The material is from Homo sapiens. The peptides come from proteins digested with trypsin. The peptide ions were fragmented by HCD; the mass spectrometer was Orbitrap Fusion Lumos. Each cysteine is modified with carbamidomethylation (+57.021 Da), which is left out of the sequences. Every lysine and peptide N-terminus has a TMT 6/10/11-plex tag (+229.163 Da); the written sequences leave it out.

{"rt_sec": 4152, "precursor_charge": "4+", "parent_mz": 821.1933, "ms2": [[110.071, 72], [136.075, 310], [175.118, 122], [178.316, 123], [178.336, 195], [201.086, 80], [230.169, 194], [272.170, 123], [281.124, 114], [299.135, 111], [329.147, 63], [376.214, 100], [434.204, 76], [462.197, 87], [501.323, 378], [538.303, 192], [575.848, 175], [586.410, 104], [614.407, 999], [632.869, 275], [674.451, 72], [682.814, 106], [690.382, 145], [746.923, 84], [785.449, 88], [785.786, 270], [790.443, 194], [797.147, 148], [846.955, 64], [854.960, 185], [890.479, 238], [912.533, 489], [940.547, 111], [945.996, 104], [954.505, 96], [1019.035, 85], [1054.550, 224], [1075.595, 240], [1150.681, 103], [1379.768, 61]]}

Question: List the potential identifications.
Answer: TGLIPSNYVAEQAESIDNPLHEAAKR
Posterior probability: 0.99

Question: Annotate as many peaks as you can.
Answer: {"imm. H": 110.071, "imm. Y": 136.075, "y1": 175.118, "AE internal": 201.086, "cleaved tag": 230.169, "PSN-H2O internal": 281.124, "PSN internal": 299.135, "AEQ internal": 329.147, "PSNY internal": 462.197, "b3": 501.323, "y8(2+)": 575.848, "a4": 586.410, "b4": 614.407, "y9(2+)": 632.869, "y4": 674.451, "y10(2+)": 690.382, "y11(2+)": 746.923, "y12(2+)": 790.443, "y13(2+)": 854.960, "y14(2+)": 890.479, "b7": 912.533, "y6": 940.547, "y15-NH3(2+)": 945.996, "y15(2+)": 954.505, "y16(2+)": 1019.035, "y17(2+)": 1054.550, "b8": 1075.595, "y8": 1150.681, "y10": 1379.768}

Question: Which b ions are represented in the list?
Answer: b3, b4, b7 and b8.

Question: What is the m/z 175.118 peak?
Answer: Peak at m/z 175.118, assigned y1: the last residue (R), charge 1+.

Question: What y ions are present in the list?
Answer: y1, y4, y6, y8, y9, y10, y11, y12, y13, y14, y15, y16 and y17.

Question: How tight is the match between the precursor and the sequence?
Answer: The computed m/z is 821.1937; the error is therefore -0.5 ppm.